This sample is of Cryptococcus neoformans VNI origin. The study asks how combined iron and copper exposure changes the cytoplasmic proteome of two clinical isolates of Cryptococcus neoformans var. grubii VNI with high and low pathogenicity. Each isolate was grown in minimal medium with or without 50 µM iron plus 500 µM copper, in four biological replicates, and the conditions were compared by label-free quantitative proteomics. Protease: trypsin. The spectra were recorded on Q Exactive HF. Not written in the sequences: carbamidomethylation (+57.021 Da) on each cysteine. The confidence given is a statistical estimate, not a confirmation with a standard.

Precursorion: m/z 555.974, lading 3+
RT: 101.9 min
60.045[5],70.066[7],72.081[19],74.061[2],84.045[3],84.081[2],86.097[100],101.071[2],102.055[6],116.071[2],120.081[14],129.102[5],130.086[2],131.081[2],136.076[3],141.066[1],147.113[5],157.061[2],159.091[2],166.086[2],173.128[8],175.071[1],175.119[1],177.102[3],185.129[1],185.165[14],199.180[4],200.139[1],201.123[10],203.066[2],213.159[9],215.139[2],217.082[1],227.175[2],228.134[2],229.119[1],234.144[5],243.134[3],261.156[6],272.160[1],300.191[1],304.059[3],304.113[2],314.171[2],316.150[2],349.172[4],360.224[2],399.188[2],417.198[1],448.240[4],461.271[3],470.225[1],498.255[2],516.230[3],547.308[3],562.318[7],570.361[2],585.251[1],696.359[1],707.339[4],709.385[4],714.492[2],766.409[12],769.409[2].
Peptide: VLSESLASLGFTTVNK (prob. 99%)
Modified residues: none
Molecular formula: C74H124N18O25
Bonds covered: 9 of 15
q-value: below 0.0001
From protein: Glycine cleavage system P protein (CNAG_01594, J9VU52)
Protein positions: 446-461
Precursor neutral mass: 1664.900 Da
Residues the ladder does not order: V1-L2, E4-L9
Interpreted peaks: 147.113 y1+, 74.061 y1++, 261.156 y2+, 131.081 y2++, 360.224 y3+, 461.271 y4+, 562.318 y5+, 709.385 y6+, 766.409 y7+, 213.159 b2+, 300.191 b3+, 129.102 y1-H2O+, 130.086 y1-NH3+, 498.255 b5-H2O+, 769.409 b8-H2O+, 185.165 a2+, 173.128 int. LS-CO, 185.129 int. LA, 201.123 int. LS, 217.082 int. SE, 272.160 int. SLA, 304.113 int. SES, 417.198 int. LSES, 60.045 immonium S, 72.081 immonium V, 84.045 immonium E-H2O, 84.081 immonium K-NH3, 86.097 immonium L/I, 102.055 immonium E, 120.081 immonium F